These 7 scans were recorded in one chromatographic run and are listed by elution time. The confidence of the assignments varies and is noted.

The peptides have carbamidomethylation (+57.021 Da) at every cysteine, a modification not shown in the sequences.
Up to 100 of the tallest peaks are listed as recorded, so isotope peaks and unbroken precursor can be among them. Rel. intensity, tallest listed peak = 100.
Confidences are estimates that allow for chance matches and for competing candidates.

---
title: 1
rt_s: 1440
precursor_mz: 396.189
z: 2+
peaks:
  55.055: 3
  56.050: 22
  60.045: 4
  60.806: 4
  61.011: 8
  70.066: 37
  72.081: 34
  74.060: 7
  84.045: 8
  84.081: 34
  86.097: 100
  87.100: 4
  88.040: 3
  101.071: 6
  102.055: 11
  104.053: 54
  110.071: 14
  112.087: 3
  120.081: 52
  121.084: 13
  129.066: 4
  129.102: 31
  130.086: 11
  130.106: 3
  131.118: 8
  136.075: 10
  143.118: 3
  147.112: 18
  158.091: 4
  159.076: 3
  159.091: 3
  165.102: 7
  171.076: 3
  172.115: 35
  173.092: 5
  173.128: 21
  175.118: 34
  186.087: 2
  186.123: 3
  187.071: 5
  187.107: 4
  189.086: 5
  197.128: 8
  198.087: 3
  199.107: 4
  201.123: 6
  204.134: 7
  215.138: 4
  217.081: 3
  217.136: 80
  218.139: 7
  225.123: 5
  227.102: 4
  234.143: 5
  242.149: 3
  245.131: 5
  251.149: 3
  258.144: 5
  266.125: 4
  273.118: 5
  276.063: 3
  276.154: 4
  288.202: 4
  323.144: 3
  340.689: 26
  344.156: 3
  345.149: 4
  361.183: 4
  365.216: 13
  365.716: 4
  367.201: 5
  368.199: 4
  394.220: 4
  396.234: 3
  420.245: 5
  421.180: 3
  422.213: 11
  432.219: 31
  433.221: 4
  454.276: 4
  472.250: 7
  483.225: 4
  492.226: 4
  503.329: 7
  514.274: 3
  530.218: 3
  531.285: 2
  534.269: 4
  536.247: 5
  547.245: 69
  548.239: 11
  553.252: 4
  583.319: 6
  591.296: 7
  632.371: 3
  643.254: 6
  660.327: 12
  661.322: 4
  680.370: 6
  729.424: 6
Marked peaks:
y_1 +R 175.118
y_3 +AD 361.183
y_4 +A 432.219
y_5 +D 547.245
y_6 +I 660.327
b_2 +MI 245.131
y_1-NH3 158.091
y_2-NH3 273.118
y_3-NH3 344.156
y_5-NH3 530.218
a_2 217.136
immonium L/I 86.097
immonium D 88.040
immonium M 104.053
immonium R-NH3 112.087
immonium L/I M+1 87.100
a_2 M+1 218.139
y_4 M+1 433.221
ID: MIDAADR, 98%
Observed mass: 790.363 Da

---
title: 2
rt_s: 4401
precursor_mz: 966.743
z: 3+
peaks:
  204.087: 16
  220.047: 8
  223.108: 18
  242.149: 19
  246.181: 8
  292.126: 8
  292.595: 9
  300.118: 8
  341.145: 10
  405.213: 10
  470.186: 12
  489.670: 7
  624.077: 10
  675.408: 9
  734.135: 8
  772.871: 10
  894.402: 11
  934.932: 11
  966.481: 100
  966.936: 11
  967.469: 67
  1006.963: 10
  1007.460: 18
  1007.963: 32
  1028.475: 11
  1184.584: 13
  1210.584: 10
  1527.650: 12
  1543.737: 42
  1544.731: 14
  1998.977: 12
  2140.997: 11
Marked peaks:
y_2 +KV 246.181
y_6 675.408
y_10 1184.584
y_13 +PFD 1543.737
y_15(2+) +N[Deamidated]E 894.402
y_17(2+) +PE 1007.460
a_2 223.108
internal SDP 300.118
y_17(2+) M+1 1007.963
y_13 M+1 1544.731
ID: YSDTTDSDPEN[Deamidated]EPFDEDQHSQITKV, 75% / YSDTTDSDPENEPFDEDQHSQITKV with an M+1 precursor, 15%
Observed mass: 2897.207 Da

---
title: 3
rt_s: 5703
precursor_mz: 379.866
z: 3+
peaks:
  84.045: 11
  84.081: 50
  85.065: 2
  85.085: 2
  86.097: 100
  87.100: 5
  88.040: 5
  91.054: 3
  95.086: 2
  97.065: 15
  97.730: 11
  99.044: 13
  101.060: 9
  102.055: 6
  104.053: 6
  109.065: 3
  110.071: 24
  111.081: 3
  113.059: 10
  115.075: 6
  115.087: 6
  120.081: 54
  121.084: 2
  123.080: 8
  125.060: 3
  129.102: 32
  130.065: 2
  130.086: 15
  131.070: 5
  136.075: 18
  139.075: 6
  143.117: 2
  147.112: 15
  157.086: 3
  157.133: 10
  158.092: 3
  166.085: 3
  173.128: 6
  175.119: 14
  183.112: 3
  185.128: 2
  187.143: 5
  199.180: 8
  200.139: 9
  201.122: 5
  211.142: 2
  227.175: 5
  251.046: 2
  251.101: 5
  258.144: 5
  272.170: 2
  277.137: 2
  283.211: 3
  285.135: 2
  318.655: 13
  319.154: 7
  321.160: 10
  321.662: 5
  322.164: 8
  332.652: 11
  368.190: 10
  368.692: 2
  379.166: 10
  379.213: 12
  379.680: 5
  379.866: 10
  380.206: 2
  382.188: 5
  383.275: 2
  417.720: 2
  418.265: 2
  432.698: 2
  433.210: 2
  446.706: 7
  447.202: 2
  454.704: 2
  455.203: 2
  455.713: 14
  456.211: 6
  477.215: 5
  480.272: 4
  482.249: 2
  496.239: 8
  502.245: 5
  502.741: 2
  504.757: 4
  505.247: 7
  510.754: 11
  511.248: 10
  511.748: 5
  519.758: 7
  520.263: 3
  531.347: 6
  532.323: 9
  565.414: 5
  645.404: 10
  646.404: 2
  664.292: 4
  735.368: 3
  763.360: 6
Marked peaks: none made
ID: unidentified
Observed mass: 1136.576 Da

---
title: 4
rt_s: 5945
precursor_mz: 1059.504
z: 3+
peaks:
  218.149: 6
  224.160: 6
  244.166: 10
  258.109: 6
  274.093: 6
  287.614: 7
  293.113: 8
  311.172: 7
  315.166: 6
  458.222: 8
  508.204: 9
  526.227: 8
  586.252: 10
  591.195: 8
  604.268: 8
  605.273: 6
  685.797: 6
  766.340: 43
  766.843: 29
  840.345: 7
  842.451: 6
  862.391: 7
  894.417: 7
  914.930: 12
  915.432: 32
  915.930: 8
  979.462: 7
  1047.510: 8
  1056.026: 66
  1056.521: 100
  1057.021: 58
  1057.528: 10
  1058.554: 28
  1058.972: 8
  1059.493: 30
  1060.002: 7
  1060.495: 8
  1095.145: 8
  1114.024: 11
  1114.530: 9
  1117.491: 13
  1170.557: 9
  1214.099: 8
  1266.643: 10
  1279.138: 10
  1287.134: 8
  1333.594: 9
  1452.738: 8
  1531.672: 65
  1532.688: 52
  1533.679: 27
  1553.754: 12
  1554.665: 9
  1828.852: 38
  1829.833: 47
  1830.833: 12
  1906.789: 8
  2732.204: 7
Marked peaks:
y_2 +PK 244.166
y_11 1266.643
y_12 +W 1452.738
y_13 +T 1553.754
y_15(2+) +Q[Deamidated]F 915.432
y_16(2+) +Q 979.462
y_18(2+) +PG 1056.521
y_19(2+) +D 1114.024
y_20(2+) +I 1170.557
y_21(2+) +S 1214.099
b_4 458.222
y_18-H2O(2+) 1047.510
b_3-H2O 311.172
b_5-NH3 604.268
precursor(3+) 1059.493
internal SNL 315.166
internal SQEY 508.204
b_5-NH3 M+1 605.273
y_15(2+) M+1 915.930
y_18(2+) M+1 1057.021
y_18(2+) M+2 1057.528
y_19(2+) M+1 1114.530
ID: LSQEYESIDPGQQ[Deamidated]FTWEHSNLEANKPK, 45% / LSQEYESIDPGQQFTWEHSNLEANKPK with an M+1 precursor, 35% / LSQEYESIDPGQ[Deamidated]QFTWEHSNLEANKPK, 10%
Observed mass: 3175.490 Da

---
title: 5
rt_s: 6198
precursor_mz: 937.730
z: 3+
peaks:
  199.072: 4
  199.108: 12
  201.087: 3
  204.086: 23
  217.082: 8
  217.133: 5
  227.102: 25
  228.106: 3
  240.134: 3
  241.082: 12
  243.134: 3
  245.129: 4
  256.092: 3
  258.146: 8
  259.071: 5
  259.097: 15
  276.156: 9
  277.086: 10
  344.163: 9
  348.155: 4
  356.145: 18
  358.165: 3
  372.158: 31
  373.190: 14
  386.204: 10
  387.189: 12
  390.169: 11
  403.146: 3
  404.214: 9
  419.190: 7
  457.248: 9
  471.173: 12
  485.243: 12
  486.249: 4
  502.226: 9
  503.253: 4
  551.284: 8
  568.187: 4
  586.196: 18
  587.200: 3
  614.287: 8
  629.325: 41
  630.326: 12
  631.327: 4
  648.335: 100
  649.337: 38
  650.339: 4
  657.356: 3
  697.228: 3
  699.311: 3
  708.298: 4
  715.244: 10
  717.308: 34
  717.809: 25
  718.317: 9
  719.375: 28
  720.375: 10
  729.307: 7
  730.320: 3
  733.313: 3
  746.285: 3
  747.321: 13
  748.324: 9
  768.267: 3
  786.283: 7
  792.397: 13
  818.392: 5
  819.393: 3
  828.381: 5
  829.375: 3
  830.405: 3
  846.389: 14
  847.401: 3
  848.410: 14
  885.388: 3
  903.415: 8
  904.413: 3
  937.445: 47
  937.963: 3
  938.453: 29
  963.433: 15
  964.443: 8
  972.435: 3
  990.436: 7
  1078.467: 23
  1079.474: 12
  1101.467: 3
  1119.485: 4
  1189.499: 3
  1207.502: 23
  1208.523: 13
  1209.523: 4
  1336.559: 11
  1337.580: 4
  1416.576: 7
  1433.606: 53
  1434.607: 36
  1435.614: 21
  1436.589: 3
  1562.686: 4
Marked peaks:
y_2 +EK 276.156
y_3 +Q 404.214
y_4 +F 551.284
y_5 +P 648.335
y_6 +A 719.375
y_7 +E 848.410
y_8 +D 963.433
y_9 +D 1078.467
y_10 +E 1207.502
y_11 +E 1336.559
y_12 +P 1433.606
y_12(2+) 717.308
b_2 +EM[Oxidation] 277.086
b_3 +L 390.169
b_4 +L 503.253
b_6 +ED 747.321
b_7 +V 846.389
b_8 +G 903.415
b_9 +S 990.436
b_10 +E 1119.485
y_2-H2O 258.146
y_3-H2O 386.204
y_3-NH3 387.189
y_7-H2O 830.405
y_10-H2O 1189.499
y_12-NH3 1416.576
y_12-H2O(2+) 708.298
b_2-H2O 259.071
b_3-H2O 372.158
b_4-H2O 485.243
b_5-H2O 614.287
b_6-H2O 729.307
b_7-H2O 828.381
b_9-H2O 972.435
b_10-H2O 1101.467
a_7 818.392
internal SE-H2O 199.072
internal EP-CO 199.108
internal EA 201.087
internal SE 217.082
internal PF-CO 217.133
internal EP 227.102
internal LE 243.134
internal PF 245.129
internal EEP 356.145
internal PFQ 373.190
internal GSEE 403.146
internal PEED 471.173
internal PFQE 502.226
internal PEEDD 586.196
internal PEEDDE 715.244
internal EP M+1 228.106
b_4-H2O M+1 486.249
internal PEEDD M+1 587.200
y_5 M+1 649.337
y_5 M+2 650.339
y_12(2+) M+1 717.809
y_12(2+) M+2 718.317
y_6 M+1 720.375
b_6 M+1 748.324
a_7 M+1 819.393
b_8 M+1 904.413
y_8 M+1 964.443
y_9 M+1 1079.474
y_12 M+1 1434.607
y_12 M+2 1435.614
ID: EM[Oxidation]LLEDVGSEEEPEEDDEAPFQEK with an M+1 precursor, 99%
Observed mass: 2810.168 Da (M+1 peak)

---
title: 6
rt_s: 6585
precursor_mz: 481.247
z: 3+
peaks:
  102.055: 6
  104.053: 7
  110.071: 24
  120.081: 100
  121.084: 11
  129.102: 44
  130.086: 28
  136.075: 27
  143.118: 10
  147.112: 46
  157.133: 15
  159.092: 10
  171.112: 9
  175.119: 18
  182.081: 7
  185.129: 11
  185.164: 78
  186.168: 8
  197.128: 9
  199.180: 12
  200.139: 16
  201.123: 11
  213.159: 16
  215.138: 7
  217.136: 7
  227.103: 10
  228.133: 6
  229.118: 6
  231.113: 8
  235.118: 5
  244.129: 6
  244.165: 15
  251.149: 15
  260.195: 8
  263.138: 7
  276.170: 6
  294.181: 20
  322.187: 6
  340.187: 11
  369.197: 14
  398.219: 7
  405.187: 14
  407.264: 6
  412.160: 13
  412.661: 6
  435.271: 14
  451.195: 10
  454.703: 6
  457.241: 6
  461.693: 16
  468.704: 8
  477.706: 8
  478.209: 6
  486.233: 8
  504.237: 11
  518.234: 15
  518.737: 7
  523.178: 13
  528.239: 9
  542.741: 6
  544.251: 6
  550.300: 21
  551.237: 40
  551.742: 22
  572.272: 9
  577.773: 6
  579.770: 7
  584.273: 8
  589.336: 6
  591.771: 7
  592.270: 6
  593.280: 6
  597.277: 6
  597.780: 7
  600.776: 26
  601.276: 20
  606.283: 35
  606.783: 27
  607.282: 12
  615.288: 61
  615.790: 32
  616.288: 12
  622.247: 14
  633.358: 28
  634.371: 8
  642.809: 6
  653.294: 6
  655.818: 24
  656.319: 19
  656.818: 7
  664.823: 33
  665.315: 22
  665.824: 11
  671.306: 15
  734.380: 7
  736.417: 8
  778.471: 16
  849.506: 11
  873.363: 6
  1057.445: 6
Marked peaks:
y_1 +K 147.112
y_2 +F 294.181
y_3 +L 407.264
y_5 +PE 633.358
y_7 +SD[Cation:Ca] 873.363
y_9(2+) +TL 544.251
y_10(2+) +A 579.770
y_11(2+) +A 615.288
y_12(2+) +V 664.823
b_2 +IV 213.159
y_1-H2O 129.102
y_1-NH3 130.086
y_2-H2O 276.170
y_11-H2O(2+) 606.283
y_12-H2O(2+) 655.818
a_2 185.164
internal AAT 244.129
internal PEL 340.187
immonium E 102.055
immonium F 120.081
immonium F M+1 121.084
a_2 M+1 186.168
y_11-H2O(2+) M+1 606.783
y_11-H2O(2+) M+2 607.282
y_11(2+) M+1 615.790
y_11(2+) M+2 616.288
y_12-H2O(2+) M+1 656.319
y_12-H2O(2+) M+2 656.818
ID: IVAATLSDPELFK and a calcium ion in place of two protons (+37.947 Da), position not fixed by the fragments, 90%
Observed mass: 1440.719 Da

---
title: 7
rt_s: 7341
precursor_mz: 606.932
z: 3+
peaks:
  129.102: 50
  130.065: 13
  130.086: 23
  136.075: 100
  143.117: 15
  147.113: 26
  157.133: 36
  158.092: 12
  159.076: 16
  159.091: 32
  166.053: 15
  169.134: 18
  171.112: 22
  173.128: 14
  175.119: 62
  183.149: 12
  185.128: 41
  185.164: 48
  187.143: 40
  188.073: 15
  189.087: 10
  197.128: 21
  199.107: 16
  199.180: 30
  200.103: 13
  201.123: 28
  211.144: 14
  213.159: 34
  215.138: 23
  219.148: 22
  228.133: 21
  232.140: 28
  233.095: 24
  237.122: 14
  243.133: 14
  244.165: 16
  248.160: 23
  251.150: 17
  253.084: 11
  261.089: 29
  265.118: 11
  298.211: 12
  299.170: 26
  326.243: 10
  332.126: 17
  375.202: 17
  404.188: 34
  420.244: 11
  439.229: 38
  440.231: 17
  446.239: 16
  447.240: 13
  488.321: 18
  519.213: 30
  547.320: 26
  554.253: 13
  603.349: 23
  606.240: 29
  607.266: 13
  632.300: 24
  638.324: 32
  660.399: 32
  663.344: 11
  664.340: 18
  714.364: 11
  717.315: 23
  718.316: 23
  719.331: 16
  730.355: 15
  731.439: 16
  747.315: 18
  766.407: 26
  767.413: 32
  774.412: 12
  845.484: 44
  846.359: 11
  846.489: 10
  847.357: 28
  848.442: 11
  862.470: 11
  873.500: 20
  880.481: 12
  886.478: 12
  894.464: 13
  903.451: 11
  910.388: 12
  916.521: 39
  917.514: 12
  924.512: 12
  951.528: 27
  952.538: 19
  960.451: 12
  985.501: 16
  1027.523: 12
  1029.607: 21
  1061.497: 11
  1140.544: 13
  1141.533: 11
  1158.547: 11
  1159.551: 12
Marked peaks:
y_1 +R 175.119
y_2 +G 232.140
y_4 +GD 404.188
y_5 +D 519.213
y_6 +L 632.300
y_8 +YD 910.388
b_2 +LN 228.133
y_1-NH3 158.092
immonium Y 136.075
immonium W 159.091
ID: LNWAFEM[Oxidation]YDLDGDGR with an M+1 precursor, 90%
Observed mass: 1817.774 Da (M+1 peak)

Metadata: The sample analysed here came from Mus musculus. Experimental condition: material: whole brain; genotype: wild type (Grb2 fl/fl control). Digestion enzyme: trypsin. The fragmentation method was HCD, and the measurements were made on Q Exactive Plus.